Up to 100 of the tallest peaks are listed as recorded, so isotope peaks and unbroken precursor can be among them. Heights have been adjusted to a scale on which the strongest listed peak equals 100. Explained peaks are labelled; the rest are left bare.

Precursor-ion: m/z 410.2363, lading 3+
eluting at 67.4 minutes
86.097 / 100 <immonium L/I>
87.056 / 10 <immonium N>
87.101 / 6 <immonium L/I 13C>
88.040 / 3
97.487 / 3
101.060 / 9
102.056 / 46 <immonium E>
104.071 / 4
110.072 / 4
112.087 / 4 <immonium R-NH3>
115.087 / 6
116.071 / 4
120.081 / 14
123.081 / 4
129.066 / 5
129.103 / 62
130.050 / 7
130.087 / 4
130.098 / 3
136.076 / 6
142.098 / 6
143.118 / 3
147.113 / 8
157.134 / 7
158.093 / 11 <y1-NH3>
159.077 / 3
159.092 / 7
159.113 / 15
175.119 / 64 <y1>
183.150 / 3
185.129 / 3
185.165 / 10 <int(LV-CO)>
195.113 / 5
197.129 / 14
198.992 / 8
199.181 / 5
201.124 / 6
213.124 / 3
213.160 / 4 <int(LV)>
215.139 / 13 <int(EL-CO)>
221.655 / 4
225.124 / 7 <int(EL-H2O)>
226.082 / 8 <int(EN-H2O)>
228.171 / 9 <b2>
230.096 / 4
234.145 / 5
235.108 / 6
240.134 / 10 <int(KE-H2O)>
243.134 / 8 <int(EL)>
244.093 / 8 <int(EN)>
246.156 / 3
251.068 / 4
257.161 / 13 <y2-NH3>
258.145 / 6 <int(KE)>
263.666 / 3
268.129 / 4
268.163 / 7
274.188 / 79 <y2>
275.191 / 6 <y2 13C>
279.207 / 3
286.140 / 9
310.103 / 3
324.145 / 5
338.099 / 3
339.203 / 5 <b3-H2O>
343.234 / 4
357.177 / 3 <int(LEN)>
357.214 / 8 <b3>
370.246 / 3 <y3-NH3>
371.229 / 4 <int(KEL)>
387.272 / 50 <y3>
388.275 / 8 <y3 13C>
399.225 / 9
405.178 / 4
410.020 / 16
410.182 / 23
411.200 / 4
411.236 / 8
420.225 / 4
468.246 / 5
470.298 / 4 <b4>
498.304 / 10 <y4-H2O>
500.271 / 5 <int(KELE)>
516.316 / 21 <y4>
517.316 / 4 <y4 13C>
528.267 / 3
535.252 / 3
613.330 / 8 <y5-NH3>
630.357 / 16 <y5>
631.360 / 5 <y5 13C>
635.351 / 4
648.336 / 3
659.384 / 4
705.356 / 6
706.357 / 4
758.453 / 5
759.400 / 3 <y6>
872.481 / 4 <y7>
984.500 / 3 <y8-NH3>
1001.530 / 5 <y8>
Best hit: VKELENELVR (firm, 99%)
Molecular formula: C53H93N15O18
Share of listed intensity explained: 59%
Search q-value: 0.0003
Precursor neutral mass: 1227.687 Da

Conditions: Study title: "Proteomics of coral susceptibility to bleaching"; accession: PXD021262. The sample was digested using trypsin. Run on Q Exactive, fragmented with HCD.